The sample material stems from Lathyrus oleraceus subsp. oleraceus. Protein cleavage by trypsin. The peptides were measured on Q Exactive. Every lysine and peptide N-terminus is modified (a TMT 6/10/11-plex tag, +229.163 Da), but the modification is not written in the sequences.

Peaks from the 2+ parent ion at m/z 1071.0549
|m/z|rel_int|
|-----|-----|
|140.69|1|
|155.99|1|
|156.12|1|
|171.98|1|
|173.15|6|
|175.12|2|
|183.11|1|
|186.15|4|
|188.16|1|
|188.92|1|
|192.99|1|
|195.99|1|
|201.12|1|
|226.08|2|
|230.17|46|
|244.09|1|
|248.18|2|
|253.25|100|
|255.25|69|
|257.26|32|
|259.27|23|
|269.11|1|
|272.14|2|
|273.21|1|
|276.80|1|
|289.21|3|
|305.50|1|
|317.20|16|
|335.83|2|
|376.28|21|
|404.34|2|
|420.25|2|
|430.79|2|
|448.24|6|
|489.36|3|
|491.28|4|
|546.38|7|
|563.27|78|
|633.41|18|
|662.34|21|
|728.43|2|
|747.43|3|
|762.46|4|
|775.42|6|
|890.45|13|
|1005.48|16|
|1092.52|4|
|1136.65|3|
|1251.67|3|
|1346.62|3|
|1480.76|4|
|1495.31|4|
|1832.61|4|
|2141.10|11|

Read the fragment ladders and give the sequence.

Precursor m/z 1071.0549, charge 2+, neutral mass 2140.095 Da.

Take water plus a proton (19.018) as the start and read the y series from the C-terminus:
y1 376.28: +357.26 = K(+229.16)
y2 489.36: +113.08 = L/I
y3 546.38: +57.02 = G
y4 633.41: +87.03 = S
y5 762.46: +129.05 = E
y(n) 1251.67: +489.21 = a gap (residues unknown)
Subtracting the last y ion from MH+: 889.43 = a gap (residues unknown)

b ladder, read from the N-terminal end, beginning with a proton (1.007):
b1 317.20: +316.19 = S with the terminal +229.16
b2 448.24: +131.04 = M
b3 563.27: +115.03 = D
b4 662.34: +99.07 = V
b5 775.42: +113.08 = L/I
b6 890.45: +115.03 = D
b7 1005.48: +115.03 = D
b8 1092.52: +87.04 = S

Between the cleavages of b 1092.52 and y 762.46, by the precursor mass: 287.13 = a mass that would fit M + R, or T + W

So far the sequence reads SMDVLDDS[gap 287.13]ESGLK, with masses in place of the unread parts. Read L as L or I.

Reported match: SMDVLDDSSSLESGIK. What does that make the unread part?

287.13: SSL, 287.148 by calculation
Total: 2140.098 Da calculated, 2140.095 Da from the precursor.

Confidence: firm
Peak assignments: 230.17 is tag ion; 289.21 is a1+; 317.20 is b1+; 376.28 is y1+; 420.25 is a2+; 448.24 is b2+; 489.36 is y2+; 546.38 is y3+; 563.27 is b3+; 633.41 is y4+; 662.34 is b4+; 747.43 is a5+; 762.46 is y5+; 775.42 is b5+; 890.45 is b6+; 1005.48 is b7+; 1092.52 is b8+; 1251.67 is y10+; 2141.10 is parent+